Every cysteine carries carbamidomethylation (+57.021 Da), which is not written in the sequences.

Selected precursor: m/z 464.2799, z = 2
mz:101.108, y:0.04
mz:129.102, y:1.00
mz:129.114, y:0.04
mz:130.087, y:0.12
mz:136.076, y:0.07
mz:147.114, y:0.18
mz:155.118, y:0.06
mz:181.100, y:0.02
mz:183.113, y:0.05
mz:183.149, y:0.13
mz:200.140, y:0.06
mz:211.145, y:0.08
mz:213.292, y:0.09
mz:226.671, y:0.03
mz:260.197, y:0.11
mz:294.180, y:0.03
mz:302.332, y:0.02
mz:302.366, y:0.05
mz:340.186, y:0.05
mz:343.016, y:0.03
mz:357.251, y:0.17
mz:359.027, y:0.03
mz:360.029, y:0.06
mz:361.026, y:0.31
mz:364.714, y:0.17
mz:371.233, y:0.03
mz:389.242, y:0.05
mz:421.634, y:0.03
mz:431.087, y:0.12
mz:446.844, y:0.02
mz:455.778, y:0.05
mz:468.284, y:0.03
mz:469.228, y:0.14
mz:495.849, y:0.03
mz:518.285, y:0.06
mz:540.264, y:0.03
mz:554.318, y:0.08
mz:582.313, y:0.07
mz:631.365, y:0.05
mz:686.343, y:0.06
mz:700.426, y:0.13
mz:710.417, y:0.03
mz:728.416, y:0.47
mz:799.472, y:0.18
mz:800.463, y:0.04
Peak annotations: 101.108 (a1), 129.102 (y1-H2O), 130.087 (y1-NH3), 147.114 (y1), 183.113 (b2-NH3), 200.140 (b2), 260.197 (y2), 340.186 (internal PLE), 364.714 (y6 2+), 371.233 (y3-H2O), 389.242 (y3), 469.228 (internal PLEE), 518.285 (y4), 582.313 (internal PLEEL), 631.365 (y5), 710.417 (y6-H2O), 728.416 (y6), 799.472 (y7)
What it could be:
  KAPLEELK, 99%
Mods: none
Molecular formula: C42H74N10O13
Theoretical neutral mass: 926.5437 Da
Mass error: +1.7 ppm
Share of listed intensity explained: 61%
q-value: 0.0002
Source protein: ER-derived vesicles protein ERV41 (ERV41, Q04651)
Protein positions: 191-198
Taxon: Saccharomyces cerevisiae
Measured neutral mass: 926.545 Da
Stretches of unproven order: none

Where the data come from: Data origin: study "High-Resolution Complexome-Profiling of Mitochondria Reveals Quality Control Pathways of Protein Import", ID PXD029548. This sample is of Saccharomyces cerevisiae origin. Complexome profiling of yeast mitochondria: digitonin-solubilised mitochondrial protein assemblies were separated by blue native gel electrophoresis, the gel lane was cryo-sliced into 0.3 mm slices and each slice was analysed by quantitative LC-MS to build abundance-mass profiles for the mitochondrial proteome. The profiles were used to find assemblies and quality-control factors at the protein import gate. The sample: material: isolated mitochondria; extract: digitonin-solubilised protein complexes, blue native gel slice; fraction: gel slice 113. Peptides were produced with trypsin as the protease. Instrument | Orbitrap Exploris 480.